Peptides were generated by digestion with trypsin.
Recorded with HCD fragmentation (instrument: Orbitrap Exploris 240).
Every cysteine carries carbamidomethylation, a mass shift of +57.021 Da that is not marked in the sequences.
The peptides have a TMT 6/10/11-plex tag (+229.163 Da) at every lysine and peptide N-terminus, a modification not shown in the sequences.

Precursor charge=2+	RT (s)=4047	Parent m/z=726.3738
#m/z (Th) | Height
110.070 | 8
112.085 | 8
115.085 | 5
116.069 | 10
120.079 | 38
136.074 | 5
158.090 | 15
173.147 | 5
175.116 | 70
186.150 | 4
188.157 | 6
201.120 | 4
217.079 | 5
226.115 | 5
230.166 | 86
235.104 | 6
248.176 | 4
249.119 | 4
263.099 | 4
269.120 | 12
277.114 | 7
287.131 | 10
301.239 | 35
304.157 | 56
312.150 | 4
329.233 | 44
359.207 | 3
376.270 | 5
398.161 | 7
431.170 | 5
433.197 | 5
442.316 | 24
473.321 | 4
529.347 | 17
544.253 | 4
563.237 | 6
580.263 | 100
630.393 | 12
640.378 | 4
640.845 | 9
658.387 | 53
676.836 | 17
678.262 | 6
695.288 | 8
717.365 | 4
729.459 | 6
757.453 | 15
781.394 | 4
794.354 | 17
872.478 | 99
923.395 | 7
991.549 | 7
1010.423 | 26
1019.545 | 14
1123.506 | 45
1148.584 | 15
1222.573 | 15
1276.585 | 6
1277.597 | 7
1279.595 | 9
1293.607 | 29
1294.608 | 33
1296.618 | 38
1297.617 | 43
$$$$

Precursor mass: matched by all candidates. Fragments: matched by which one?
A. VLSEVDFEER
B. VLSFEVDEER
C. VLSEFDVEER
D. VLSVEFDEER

Candidate A. b and y ion matches: 17 for A, 11 for B, 13 for C and 13 for D.

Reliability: 0.99
Marked peaks: 112.085 is imm. R-NH3, 120.079 is imm. F, 158.090 is y1-NH3, 175.116 is y1, 201.120 is int(LS), 217.079 is int(SE), 230.166 is whole tag, 235.104 is int(DF-CO), 249.119 is int(FE-CO), 263.099 is int(DF), 277.114 is int(FE), 287.131 is y2-NH3, 301.239 is a1, 304.157 is y2, 329.233 is b1, 431.170 is int(SEVD), 433.197 is y3, 442.316 is b2, 529.347 is b3, 563.237 is y4-NH3, 580.263 is y4, 630.393 is a4, 640.378 is b4-H2O, 658.387 is b4, 678.262 is y5-NH3, 695.288 is y5, 717.365 is prec-H2O++, 729.459 is a5, 757.453 is b5, 794.354 is y6, 872.478 is b6, 923.395 is y7, 991.549 is a7, 1010.423 is y8, 1019.545 is b7, 1123.506 is y9, 1148.584 is b8